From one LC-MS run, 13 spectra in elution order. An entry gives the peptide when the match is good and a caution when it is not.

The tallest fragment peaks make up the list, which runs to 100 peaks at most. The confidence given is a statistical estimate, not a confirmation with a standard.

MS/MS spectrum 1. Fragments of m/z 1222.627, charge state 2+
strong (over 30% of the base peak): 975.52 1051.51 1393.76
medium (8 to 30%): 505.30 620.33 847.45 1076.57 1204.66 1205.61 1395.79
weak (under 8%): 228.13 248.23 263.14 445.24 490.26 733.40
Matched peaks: 228.13 (b2), 1051.51 (y9), 1393.76 (b12)
Assignment: VQPFYAALKEFVDLMNSKESK
Probability: 0.60
Lower-ranked matches: another sequence or form, probability 0.40

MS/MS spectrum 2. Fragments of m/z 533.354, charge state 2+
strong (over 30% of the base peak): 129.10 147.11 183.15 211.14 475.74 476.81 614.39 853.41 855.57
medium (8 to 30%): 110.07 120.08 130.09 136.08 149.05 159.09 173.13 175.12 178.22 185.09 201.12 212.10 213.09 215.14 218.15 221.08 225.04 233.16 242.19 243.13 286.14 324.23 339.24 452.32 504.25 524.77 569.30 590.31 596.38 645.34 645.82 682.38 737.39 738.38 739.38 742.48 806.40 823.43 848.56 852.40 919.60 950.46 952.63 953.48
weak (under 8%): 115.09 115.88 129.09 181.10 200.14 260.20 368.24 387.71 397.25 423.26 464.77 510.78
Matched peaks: 129.10 (y1-H2O), 130.09 (y1-NH3), 147.11 (y1), 183.15 (a2), 185.09 (int. PS), 200.14 (y2-H2O), 201.12 (y2-NH3), 211.14 (b2), 218.15 (y2), 242.19 (int. LK), 324.23 (b3), 339.24 (int. PLK), 397.25 (int. PSLV), 452.32 (b4), 476.81 (y9++), 596.38 (y6-H2O), 614.39 (y6), 742.48 (y7), 848.56 (b8), 855.57 (y8), 919.60 (b9), 952.63 (y9)
Assignment: LPLKPSLVAK
Probability: 0.99
Lower-ranked matches: none found
Calculated mass: 1064.6958 Da
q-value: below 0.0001
Protein's organism: Homo sapiens
Order taken from the database: P5-V8

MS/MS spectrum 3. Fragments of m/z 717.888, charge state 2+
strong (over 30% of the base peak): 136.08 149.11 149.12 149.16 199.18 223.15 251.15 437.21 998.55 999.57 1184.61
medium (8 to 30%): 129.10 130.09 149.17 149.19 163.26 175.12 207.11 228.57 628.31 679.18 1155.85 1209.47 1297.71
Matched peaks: 175.12 (y1), 223.15 (a2), 251.15 (b2), 437.21 (b4), 998.55 (y10), 1184.61 (y12), 1297.71 (y13)
Assignment: HLGEPPSALGLSTR
Probability: 0.90
Lower-ranked matches: none found
Calculated mass: 1433.7627 Da
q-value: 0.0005
Protein's organism: Homo sapiens
Order taken from the database: G3-E4, P5-T13

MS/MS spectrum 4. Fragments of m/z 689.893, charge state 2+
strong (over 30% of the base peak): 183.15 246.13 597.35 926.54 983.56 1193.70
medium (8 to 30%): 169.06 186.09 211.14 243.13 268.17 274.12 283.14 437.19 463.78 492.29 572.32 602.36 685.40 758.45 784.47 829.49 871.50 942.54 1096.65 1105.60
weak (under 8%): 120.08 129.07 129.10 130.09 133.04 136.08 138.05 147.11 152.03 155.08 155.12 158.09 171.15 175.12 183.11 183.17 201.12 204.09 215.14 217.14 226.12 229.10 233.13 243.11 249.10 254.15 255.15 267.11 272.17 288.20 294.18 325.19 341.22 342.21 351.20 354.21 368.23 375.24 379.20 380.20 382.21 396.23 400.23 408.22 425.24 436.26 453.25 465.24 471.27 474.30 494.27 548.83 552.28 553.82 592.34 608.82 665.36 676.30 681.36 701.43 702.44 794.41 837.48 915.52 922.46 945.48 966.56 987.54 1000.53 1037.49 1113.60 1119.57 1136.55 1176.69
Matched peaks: 129.07 (int. AG), 155.08 (int. GP), 158.09 (a2), 169.06 (b2-NH3), 175.12 (y1), 183.11 (int. SL-H2O), 183.15 (int. PL-CO), 186.09 (b2), 201.12 (int. SL), 211.14 (int. PL), 226.12 (int. QP), 255.15 (a3), 268.17 (int. PLG), 283.14 (b3), 288.20 (y2), 325.19 (int. PAGV), 368.23 (a4), 375.24 (y3), 379.20 (b4-NH3), 396.23 (b4), 453.25 (b5), 463.78 (y9++), 474.30 (y4), 492.29 (y10++), 548.83 (y11++), 597.35 (y12++), 602.36 (y5), 701.43 (y6), 758.45 (y7), 829.49 (y8), 926.54 (y9), 983.56 (y10), 1096.65 (y11), 1193.70 (y12)
Assignment: GQPLGPAGVQVSLR
Probability: 0.99
Lower-ranked matches: none found
Calculated mass: 1377.7728 Da
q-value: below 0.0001
Order taken from the database: G1-Q2
Apparently also in the isolation window: C[Carbamidomethyl]LYASVLTAQPR, 2+, precursor 689.86. Ions: 272.17 (y2), 274.12 (b2), 400.23 (y3), 437.19 (b3), 471.27 (y4), 572.32 (y5), 685.40 (y6), 784.47 (y7), 871.50 (y8), 942.54 (y9), 1105.60 (y10)

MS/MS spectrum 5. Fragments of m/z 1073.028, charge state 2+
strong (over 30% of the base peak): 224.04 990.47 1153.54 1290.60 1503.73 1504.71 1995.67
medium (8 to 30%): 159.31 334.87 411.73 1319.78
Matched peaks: 990.47 (y9), 1153.54 (y10), 1290.60 (y11), 1503.73 (y13)
Assignment: DALTQINVHYGGVQNLC[Carbamidomethyl]SR
Probability: 0.60
Lower-ranked matches: another sequence or form, probability 0.40

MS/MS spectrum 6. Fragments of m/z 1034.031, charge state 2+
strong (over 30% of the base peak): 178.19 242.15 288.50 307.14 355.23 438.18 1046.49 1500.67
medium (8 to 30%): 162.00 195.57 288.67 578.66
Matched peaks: 242.15 (b2), 307.14 (y2), 355.23 (b3), 438.18 (y3), 1500.67 (y13)
Assignment: QLILVGDHC[Carbamidomethyl]QLGPVVMC[Carbamidomethyl]K
Probability: 0.90
Lower-ranked matches: none found
Calculated mass: 2066.0475 Da
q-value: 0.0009
Protein's organism: Homo sapiens
Order taken from the database: Q1-L2, L4-V5, G6-V15, C17-K18

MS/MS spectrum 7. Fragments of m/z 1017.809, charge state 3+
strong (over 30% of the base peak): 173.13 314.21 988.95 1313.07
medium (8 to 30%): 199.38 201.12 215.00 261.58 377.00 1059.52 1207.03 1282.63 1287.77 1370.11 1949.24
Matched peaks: 173.13 (a2), 201.12 (b2), 314.21 (b3), 988.95 (y18++), 1207.03 (y22++), 1313.07 (y24++)
Assignment: SLILPDSSFDGTESDRPEGAEYINPGER
Probability: 0.60
Lower-ranked matches: another sequence or form, probability 0.40

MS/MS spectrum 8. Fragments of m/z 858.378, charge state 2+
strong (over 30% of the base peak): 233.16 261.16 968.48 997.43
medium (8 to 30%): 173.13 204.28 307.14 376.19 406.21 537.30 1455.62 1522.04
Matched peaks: 233.16 (a2), 261.16 (b2), 376.19 (b3), 406.21 (y3), 997.43 (y8), 1455.62 (y12)
Assignment: FLDDDLTDDIM[Oxidation]C[Carbamidomethyl]VK
Probability: 0.90
Lower-ranked matches: none found
Calculated mass: 1714.7430 Da
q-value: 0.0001
Protein's organism: Bos taurus
Order taken from the database: F1-L2, D4-L6, T7-M11, C12-K14

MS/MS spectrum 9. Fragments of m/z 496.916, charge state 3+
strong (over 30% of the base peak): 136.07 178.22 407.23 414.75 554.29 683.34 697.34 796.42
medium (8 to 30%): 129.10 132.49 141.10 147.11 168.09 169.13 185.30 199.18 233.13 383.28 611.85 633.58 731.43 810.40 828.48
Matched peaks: 129.10 (y1-H2O), 136.07 (imm. Y), 147.11 (y1), 407.23 (y3), 554.29 (y4), 683.34 (y5), 796.42 (y6)
Assignment: SSASFNVIEFPYK
Probability: 0.90
Lower-ranked matches: none found
Calculated mass: 1487.7296 Da
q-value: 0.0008
Protein's organism: Homo sapiens
Order taken from the database: S1-V7, P11-Y12

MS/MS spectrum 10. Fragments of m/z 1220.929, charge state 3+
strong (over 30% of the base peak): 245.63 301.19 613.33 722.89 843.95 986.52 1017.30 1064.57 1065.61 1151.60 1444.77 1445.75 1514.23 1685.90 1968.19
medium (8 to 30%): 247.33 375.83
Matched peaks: 301.19 (y3), 613.33 (y7), 722.89 (y16++), 1064.57 (y12), 1151.60 (y13), 1444.77 (y16), 1685.90 (y19)
Assignment: AMVADNSLYDPESPVTPSTPGSPPVSPGPLSPGGTPGK
Probability: 0.60
Lower-ranked matches: another sequence or form, probability 0.40

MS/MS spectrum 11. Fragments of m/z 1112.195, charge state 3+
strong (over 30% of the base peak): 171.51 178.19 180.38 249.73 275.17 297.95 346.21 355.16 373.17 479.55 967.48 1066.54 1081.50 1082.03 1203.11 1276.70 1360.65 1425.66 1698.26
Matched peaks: 275.17 (y3), 346.21 (y4), 355.16 (b4-H2O), 373.17 (b4), 967.48 (y10), 1066.54 (y11), 1081.50 (y21++), 1276.70 (y13), 1360.65 (y26++)
Assignment: LDGSLETTNEILDSASHDC[Carbamidomethyl]PLVTQTYGAAAGK
Probability: 0.90
Lower-ranked matches: none found
Calculated mass: 3333.5671 Da
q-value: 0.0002
Protein's organism: Homo sapiens
Order taken from the database: L1-S4, L5-E6, T7-I11, L12-C19, P20-L21, T23-A28, A30-K32

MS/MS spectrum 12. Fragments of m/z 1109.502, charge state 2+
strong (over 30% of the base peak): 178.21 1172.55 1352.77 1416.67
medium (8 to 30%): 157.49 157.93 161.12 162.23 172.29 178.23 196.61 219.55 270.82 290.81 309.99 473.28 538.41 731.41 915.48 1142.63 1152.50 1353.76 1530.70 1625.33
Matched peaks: 473.28 (y4), 1172.55 (y10), 1416.67 (y12), 1530.70 (y13)
Assignment: SSSPNNTNPFGSTFC[Carbamidomethyl]FGLQR
Probability: 0.60
Lower-ranked matches: another sequence or form, probability 0.40

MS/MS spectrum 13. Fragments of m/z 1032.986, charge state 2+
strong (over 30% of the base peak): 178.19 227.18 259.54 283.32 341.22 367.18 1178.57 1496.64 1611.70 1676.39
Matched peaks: 227.18 (b2), 341.22 (b3), 1178.57 (y10), 1496.64 (y13), 1611.70 (y14)
Assignment: LLNLDGTC[Carbamidomethyl]ADSYSFVFSR
Probability: 0.90
Lower-ranked matches: none found
Calculated mass: 2063.9622 Da
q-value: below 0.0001
Protein's organism: Homo sapiens
Order taken from the database: G6-C8, A9-R18

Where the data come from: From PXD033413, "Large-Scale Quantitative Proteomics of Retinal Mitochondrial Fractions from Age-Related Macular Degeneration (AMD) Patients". The sample is from Homo sapiens. Recorded for this sample: material: retinal pigment epithelium, organelle-enriched fraction; clinical group: no AMD (Minnesota Grading System stage 1). Proteins were subjected to digestion with trypsin. Mass spectrometer used: Orbitrap Fusion Lumos.